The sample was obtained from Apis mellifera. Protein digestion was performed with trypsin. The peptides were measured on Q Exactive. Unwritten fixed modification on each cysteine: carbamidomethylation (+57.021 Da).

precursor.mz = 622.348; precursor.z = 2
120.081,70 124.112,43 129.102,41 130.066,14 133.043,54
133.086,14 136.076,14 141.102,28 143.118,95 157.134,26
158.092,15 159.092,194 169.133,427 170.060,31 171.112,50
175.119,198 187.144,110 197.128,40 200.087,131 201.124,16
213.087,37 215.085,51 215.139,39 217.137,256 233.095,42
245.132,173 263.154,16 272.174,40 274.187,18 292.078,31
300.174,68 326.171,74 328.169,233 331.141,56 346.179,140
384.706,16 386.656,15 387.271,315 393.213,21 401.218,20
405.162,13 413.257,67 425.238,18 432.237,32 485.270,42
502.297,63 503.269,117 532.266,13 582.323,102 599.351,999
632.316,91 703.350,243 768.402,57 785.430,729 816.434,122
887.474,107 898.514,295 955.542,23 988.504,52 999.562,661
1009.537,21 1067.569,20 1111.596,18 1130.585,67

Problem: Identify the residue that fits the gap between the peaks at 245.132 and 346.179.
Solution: The distance between the peaks is 101.047, which fits the residue mass of threonine (T), 101.048.

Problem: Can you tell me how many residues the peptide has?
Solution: A total of 10 residues.

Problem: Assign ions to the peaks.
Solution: 175.119 = y1 | 274.187 = y2 | 387.271 = y3 | 502.297 = y4 | 599.351 = y5 | 785.430 = y6 | 898.514 = y7 | 999.562 = y8 | 245.132 = b2 | 346.179 = b3 | 158.092 = y1-NH3 | 485.270 = y4-NH3 | 582.323 = y5-NH3 | 768.402 = y6-NH3 | 384.706 = y6-NH3^2 | 328.169 = b3-H2O | 217.137 = a2 | 187.144 = internal TL-CO | 197.128 = internal TL-H2O | 213.087 = internal PD | 215.085 = internal MT-H2O | 215.139 = internal TL | 233.095 = internal MT | 326.171 = internal PDI | 401.218 = internal TLW | 425.238 = internal PDIV | 159.092 = immonium W

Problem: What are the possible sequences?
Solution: LMTLWPDIVR [fairly high, 85%]; or LMTIWPDIVR [very low, 10%]
Another precursor seems to contribute: AVCMLSNTTAIAEAWAR (3+, m/z 622.31): 171.112 = b2 | 331.141 = b3 | 432.237 = y3 | 503.269 = y4 | 632.316 = y5 | 703.350 = y6 | 816.434 = y7 | 887.474 = y8